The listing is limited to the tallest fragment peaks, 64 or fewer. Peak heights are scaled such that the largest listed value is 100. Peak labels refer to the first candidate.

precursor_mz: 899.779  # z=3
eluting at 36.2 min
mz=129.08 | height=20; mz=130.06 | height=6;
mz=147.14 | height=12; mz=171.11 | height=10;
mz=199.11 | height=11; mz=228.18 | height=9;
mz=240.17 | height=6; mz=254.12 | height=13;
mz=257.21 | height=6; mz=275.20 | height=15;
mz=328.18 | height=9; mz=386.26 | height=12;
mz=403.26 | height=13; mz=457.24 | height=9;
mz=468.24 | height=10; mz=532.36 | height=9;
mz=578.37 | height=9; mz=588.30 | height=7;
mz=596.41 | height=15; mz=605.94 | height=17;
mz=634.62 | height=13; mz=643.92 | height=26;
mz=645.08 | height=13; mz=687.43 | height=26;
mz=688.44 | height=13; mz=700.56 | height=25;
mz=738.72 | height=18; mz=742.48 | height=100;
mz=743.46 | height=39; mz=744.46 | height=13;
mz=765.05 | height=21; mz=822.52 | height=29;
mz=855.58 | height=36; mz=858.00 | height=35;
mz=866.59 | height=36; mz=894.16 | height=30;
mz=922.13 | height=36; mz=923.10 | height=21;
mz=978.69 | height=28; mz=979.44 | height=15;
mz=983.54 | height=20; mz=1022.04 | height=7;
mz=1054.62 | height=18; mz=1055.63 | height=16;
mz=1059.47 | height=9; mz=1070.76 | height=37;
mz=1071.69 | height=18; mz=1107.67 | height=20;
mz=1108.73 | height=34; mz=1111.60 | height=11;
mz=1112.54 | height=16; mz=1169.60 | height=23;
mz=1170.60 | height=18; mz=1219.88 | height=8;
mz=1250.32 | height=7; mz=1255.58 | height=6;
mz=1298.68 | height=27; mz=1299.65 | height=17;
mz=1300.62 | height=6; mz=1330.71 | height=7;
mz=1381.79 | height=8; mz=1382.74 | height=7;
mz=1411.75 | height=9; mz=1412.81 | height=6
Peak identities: 147.14 is y1 +K, 275.20 is y2 +K, 403.26 is y3 +Q, 532.36 is y4 +E, 742.48 is y6 +PL, 855.58 is y7 +L, 983.54 is y8 +Q, 1054.62 is y9 +A, 1169.60 is y10 +D, 1411.75 is y12 +IE, 1250.32 is y21 2+, 866.59 is y22 3+ +P, 199.11 is b2 +TP, 328.18 is b3 +E, 457.24 is b4 +E, 588.30 is b5 +M, 578.37 is b10 2+, 643.92 is b11 2+ +M, 700.56 is b12 2+ +I, 765.05 is b13 2+ +E, 822.52 is b14 2+ +D, 858.00 is b15 2+ +A, 922.13 is b16 2+ +Q, 978.69 is b17 2+ +L, 129.08 is y1-H2O, 257.21 is y2-H2O, 386.26 is y3-NH3, 171.11 is a2, 1298.68 is y11 or y22 2+, 894.16 is precursor-H2O 3+, 743.46 is y6 M+1, 1170.60 is y10 M+1, 1412.81 is y12 M+1
Candidate sequences:
1. TPEEMKHSQSMIEDAQLPLEQKK	99%
Mods: none
Elemental formula: C114H189N31O40S2
Theoretical neutral mass: 2696.3150 Da
Backbone bonds with an ion: 17 of 22
Protein's organism: Homo sapiens
Observed mass: 2696.315 Da
Order not fixed by the main ion series: K6-S10, P18-L19

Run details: The origin of the sample is Homo sapiens. Conditions of this sample: strain: HEK; material: cell lysate; extract: GFP-Trap immunoprecipitation, on-bead trypsin/LysC digest; time: 2 days after transfection. Enzyme used for proteolysis: trypsin. Instrument and fragmentation method: Orbitrap Fusion, HCD. MS2 resolution: low (0.5 m/z tolerance).